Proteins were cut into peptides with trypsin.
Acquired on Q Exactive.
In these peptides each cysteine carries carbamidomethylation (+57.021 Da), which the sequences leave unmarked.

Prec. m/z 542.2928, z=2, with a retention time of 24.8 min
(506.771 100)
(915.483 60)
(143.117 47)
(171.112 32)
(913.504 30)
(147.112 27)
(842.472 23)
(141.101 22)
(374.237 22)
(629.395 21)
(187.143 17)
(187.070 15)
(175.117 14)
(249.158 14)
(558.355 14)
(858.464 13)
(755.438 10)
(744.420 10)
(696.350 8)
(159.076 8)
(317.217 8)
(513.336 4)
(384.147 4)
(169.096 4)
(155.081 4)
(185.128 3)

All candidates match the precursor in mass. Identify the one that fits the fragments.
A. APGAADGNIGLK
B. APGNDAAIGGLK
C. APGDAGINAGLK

Pick B, APGNDAAIGGLK.

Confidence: 99%
Peaks accounted for:
a2	141.101
internal-IG-CO	143.117
y1	147.112
internal-PG	155.081
internal-DA-CO	159.076
b2	169.096
internal-IG	171.112
internal-AI	185.128
internal-DA	187.070
y3	317.217
y4	374.237
internal-PGND	384.147
y11^2	506.771
y6	558.355
y7	629.395
y8	744.420
y9	858.464
y10	915.483